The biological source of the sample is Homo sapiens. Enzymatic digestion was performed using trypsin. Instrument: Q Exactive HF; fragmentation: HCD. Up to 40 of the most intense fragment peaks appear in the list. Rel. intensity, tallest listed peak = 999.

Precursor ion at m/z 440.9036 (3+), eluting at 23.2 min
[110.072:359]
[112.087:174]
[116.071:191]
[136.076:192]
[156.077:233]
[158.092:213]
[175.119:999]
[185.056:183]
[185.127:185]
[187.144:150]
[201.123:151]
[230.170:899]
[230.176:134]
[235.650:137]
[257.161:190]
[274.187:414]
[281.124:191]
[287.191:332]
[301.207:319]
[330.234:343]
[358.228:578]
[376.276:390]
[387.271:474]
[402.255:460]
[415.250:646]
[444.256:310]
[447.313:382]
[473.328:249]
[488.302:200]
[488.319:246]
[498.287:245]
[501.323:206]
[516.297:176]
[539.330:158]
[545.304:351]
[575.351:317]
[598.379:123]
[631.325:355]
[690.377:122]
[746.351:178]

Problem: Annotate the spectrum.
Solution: 175.119: y1, 230.170: whole tag, 415.250: b3, 358.228: b2, 387.271: y3, 274.187: y2, 631.325: b5, 330.234: a2, 287.191: b1, 575.351: y5, 488.319: y4, 498.287: b4-H2O, 158.092: y1-NH3, 488.302: a4, 257.161: y2-NH3, 746.351: b6, 516.297: b4, 112.087: R-NH3 immonium, 690.377: y6

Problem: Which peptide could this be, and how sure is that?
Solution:
#1 [TMT6plex]-GAGTDDSTLVR - 99%